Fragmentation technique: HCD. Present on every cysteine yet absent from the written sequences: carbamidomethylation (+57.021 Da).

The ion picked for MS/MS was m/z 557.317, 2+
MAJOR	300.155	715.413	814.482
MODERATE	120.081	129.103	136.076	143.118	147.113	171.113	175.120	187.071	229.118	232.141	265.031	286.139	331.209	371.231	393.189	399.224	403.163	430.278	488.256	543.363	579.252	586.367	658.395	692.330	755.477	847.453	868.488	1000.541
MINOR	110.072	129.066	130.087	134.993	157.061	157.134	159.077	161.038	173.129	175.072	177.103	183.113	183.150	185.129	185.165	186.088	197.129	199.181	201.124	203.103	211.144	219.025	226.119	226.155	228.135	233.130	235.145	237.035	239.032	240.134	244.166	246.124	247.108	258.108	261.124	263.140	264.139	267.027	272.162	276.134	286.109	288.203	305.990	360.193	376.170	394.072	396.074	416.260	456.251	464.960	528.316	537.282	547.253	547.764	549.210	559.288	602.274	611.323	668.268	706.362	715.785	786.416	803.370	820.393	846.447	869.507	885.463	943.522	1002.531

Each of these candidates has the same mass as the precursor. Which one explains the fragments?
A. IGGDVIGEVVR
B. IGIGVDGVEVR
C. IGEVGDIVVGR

Final answer: C, IGEVGDIVVGR. Compare the matched b and y ions: 5 for A, 4 for B and 14 for C.

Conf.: firm, 99%
Interpreted peaks: 143.118 a2, 159.077 internal-GE-CO, 171.113 b2, 175.120 y1, 187.071 internal-GE, 201.124 internal-EV-CO, 229.118 internal-EV, 232.141 y2, 272.162 a3, 286.139 internal-GEV, 300.155 b3, 331.209 y3, 371.231 a4, 399.224 b4, 430.278 y4, 456.251 b5, 543.363 y5, 658.395 y6, 715.413 y7, 814.482 y8, 943.522 y9, 1000.541 y10